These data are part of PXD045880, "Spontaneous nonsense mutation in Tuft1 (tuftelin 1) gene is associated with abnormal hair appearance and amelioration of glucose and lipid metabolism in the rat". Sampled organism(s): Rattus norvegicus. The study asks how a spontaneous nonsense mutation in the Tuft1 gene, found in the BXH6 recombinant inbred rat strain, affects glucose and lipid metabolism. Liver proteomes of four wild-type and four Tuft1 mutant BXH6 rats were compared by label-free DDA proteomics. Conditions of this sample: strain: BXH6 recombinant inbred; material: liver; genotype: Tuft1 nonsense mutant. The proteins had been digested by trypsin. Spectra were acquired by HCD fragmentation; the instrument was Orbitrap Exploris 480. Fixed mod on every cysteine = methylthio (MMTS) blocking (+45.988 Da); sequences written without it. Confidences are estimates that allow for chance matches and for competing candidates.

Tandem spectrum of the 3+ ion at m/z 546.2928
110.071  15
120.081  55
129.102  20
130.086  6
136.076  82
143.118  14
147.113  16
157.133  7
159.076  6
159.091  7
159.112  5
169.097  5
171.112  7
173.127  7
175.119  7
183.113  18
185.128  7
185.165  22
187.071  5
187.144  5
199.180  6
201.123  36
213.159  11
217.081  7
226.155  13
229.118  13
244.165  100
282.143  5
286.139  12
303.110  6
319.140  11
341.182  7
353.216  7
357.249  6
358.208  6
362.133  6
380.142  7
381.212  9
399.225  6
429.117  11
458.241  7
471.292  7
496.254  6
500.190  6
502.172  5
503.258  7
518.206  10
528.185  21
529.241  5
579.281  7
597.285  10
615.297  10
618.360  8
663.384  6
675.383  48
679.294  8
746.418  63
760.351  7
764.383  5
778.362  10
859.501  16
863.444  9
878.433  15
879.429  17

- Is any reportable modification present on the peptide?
  No modification to report.

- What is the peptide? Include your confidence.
  EVAVDTYLAGFNLPK [0.99]

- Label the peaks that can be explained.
  immonium F (120.081); y1-H2O (129.102); y1-NH3 (130.086); immonium Y (136.076); int. VA-CO (143.118); y1 (147.113); int. LA-CO (157.133); int. VA (171.112); int. LA (185.128); a2 (201.123); int. DT (217.081); y2-H2O (226.155); b2 (229.118); y2 (244.165); b3-H2O (282.143); int. AVD (286.139); int. GFN (319.140); y3 (357.249); int. DTY-H2O (362.133); int. DTY (380.142); b4-H2O (381.212); b4 (399.225); y4 (471.292); b6-H2O (597.285); b6 (615.297); y5 (618.360); y6 (675.383); y7 (746.418); b7-H2O (760.351); b7 (778.362); y8 (859.501)

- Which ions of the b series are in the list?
  b2, b4, b6 and b7.

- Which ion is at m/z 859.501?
  m/z 859.501 is identified as y8, representing the last 8 residues (LAGFNLPK), charge 1+.

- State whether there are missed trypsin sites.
  It has none.